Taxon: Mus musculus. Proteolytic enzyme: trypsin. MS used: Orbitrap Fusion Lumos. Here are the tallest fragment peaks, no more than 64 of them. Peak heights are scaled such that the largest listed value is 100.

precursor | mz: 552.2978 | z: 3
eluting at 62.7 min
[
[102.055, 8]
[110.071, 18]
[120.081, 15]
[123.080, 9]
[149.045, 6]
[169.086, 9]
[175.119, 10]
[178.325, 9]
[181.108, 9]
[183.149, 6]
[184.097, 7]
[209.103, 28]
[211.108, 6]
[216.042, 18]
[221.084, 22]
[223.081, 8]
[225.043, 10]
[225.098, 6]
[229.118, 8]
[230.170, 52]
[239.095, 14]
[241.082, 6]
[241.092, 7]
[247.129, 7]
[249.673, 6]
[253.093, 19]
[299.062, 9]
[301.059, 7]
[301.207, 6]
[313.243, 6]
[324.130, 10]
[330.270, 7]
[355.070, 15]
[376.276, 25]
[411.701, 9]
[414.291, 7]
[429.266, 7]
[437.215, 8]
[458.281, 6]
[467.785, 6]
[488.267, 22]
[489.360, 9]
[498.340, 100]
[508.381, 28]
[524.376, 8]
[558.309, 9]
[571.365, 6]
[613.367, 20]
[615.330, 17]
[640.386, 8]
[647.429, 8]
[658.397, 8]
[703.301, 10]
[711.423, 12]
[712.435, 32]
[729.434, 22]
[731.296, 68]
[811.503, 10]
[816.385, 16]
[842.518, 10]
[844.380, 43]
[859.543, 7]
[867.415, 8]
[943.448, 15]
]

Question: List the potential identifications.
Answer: [TMT6plex]-SGGGY[Phospho]IVVDPILR
Probability: 99%

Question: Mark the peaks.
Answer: 175.119 (y1), 216.042 (imm Y(ph)), 230.170 (intact tag), 249.673 (y4++), 488.267 (b4), 498.340 (y4), 613.367 (y5), 703.301 (a5), 712.435 (y6), 731.296 (b5), 811.503 (y7), 816.385 (a6), 844.380 (b6), 943.448 (b7)

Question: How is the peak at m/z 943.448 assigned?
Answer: The ion b7 gives the peak at m/z 943.448; it corresponds to the first 7 residues (SGGGYIV), charge 1+.

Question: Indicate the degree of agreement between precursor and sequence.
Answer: theoretical_mz=552.2971; error=+1.3 ppm.